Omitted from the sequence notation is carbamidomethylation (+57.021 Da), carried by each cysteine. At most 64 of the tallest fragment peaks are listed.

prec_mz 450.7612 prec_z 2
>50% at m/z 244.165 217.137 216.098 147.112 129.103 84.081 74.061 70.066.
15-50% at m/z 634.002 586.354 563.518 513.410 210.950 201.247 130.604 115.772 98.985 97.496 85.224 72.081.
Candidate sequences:
- TNVKDVPK | 0.99
Chemical formula: C39H69N11O13
Explained intensity: 55%
Backbone bonds with an ion: 4 of 7
Protein's organism: Bacillus atrophaeus
Neutral mass: 899.508 Da
Order taken from the database: T1-N2, K4-V6
Assignments:
immonium P 70.066
immonium V 72.081
a1 74.061
immonium K-NH3 84.081
y1-H2O 129.103
y1 147.112
b2 216.098
y2 244.165
y5 586.354

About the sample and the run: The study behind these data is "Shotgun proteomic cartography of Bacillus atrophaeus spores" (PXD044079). In terms of species, the sample is from Bacillus atrophaeus ATCC 9372. Recorded for this sample: strain: ATCC 9372; material: spores; extract: SDS-PAGE single band, trypsin digest. Proteins were subjected to digestion with trypsin. Instrument = Q Exactive HF.